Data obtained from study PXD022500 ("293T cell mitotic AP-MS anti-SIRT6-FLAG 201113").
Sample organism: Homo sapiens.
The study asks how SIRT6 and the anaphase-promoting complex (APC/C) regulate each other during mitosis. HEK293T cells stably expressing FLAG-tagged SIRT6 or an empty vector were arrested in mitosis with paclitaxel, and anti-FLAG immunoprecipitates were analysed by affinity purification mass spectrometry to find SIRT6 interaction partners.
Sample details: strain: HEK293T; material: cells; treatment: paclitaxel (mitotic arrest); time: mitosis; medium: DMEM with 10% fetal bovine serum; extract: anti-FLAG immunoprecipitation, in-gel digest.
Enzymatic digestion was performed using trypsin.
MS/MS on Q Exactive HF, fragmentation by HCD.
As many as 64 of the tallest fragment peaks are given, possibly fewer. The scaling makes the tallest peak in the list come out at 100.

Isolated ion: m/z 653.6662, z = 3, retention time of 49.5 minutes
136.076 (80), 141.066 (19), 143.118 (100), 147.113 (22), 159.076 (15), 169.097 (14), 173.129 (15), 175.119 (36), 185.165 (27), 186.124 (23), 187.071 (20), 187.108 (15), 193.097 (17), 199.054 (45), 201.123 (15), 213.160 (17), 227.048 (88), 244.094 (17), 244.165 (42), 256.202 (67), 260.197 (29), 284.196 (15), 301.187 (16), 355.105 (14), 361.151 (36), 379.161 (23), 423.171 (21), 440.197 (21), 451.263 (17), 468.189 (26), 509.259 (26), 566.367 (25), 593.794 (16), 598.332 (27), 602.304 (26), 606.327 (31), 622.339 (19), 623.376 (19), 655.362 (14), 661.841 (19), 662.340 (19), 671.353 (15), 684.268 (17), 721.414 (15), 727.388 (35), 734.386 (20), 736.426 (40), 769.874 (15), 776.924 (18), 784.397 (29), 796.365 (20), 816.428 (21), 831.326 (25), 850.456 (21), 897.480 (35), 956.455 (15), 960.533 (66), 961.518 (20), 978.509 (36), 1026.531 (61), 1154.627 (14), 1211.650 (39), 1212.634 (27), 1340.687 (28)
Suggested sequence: ADGYVLEGKELE[Carbamidomethyl]FYLR
Est. probability: 0.75
Could also be: n/a
Peak annotations: 136.076 is imm. Y, 1026.531 is y7, 1211.650 is y9, 175.119 is y1, 897.480 is y6, 727.388 is y11^2, 606.327 is y9^2, 784.397 is y5, 1340.687 is y10, 598.332 is y4, 187.071 is b2, 662.340 is y10-NH3^2, 661.841 is y10-H2O^2, 776.924 is y12^2, 244.094 is b3, 451.263 is y3, 159.076 is a2, 1154.627 is y8